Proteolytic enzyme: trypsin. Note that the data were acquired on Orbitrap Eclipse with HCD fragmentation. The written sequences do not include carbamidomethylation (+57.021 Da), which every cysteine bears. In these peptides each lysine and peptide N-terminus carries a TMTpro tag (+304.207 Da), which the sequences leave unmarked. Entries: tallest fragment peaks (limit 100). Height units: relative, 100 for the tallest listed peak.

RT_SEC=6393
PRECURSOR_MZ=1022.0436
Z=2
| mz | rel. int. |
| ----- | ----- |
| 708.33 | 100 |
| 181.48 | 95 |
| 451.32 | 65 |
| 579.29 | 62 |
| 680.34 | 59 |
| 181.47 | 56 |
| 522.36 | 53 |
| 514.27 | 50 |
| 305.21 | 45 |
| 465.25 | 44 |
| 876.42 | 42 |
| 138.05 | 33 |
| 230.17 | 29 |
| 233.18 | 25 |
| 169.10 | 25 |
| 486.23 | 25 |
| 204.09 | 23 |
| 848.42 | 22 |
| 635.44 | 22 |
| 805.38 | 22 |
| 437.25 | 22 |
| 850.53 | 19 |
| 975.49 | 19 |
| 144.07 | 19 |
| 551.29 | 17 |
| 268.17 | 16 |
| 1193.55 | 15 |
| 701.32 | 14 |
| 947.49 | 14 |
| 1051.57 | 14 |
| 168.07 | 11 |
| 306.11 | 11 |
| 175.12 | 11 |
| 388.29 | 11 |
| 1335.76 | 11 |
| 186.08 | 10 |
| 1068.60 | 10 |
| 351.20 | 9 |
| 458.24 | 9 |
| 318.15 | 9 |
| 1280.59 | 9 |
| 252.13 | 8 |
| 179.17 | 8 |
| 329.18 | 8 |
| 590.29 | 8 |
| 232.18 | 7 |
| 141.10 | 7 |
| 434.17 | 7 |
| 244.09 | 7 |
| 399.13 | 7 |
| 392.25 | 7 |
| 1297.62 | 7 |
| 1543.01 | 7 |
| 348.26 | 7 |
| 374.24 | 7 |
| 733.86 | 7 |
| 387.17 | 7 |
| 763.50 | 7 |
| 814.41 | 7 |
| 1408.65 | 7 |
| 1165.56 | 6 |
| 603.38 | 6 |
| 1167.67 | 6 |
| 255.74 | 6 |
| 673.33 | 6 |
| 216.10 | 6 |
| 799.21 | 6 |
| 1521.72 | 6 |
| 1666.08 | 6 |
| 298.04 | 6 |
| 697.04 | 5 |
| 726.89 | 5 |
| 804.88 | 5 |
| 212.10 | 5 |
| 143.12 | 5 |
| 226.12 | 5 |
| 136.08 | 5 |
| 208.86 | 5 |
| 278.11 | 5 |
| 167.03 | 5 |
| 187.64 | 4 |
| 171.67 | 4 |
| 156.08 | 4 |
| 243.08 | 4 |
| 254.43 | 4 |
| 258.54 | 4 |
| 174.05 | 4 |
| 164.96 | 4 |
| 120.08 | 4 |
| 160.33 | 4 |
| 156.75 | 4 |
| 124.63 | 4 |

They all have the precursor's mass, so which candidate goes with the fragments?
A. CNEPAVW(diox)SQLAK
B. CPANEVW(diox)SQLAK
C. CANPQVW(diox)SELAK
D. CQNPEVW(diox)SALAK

Option: A; peptide: CNEPAVW(diox)SQLAK.

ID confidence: probable
Fragment ions:
- int. PA-CO, 141.10
- int. PA, 169.10
- int. SQ, 216.10
- int. NE, 244.09
- int. PAV, 268.17
- int. W(diox)S-CO, 278.11
- whole tag, 305.21
- int. W(diox)S, 306.11
- int. VW(diox), 318.15
- int. SQL, 329.18
- int. W(diox)SQ, 434.17
- a1, 437.25
- y1, 451.32
- b1, 465.25
- int. PAVW(diox), 486.23
- y2, 522.36
- a2, 551.29
- b2, 579.29
- y3, 635.44
- a3, 680.34
- int. PAVW(diox)SQ, 701.32
- b3, 708.33
- y4, 763.50
- b4, 805.38
- a5, 848.42
- y5, 850.53
- b5, 876.42
- a6, 947.49
- b6, 975.49
- y6-NH3, 1051.57
- y6, 1068.60
- a7, 1165.56
- y7, 1167.67
- b7, 1193.55
- b8, 1280.59
- y9, 1335.76
- b9, 1408.65
- b10, 1521.72